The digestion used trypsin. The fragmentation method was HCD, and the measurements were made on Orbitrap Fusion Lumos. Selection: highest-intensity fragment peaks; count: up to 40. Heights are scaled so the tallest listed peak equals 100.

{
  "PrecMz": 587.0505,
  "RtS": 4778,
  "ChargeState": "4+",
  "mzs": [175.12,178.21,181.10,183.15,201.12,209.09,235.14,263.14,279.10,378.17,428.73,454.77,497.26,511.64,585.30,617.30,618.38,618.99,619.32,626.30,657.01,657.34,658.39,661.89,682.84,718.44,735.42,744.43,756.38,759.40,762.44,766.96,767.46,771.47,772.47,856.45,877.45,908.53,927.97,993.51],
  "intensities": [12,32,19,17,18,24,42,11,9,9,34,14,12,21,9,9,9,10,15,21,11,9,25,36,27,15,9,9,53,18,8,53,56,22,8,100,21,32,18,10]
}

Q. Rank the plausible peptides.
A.
1. VYDLTK[GG]FLEEHPGGEEVLR, probability 99%

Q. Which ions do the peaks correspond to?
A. y1 at 175.12, a2 at 235.14, b2 at 263.14, int YD at 279.10, b3 at 378.17, y8++ at 428.73, y9++ at 497.26, y14+++ at 585.30, y11-H2O++ at 617.30, y15+++ at 618.99, y15+++ isotope at 619.32, y11++ at 626.30, y12++ at 682.84, y13++ at 756.38, y7 at 759.40, y8 at 856.45, y14++ at 877.45, y15++ at 927.97, y9 at 993.51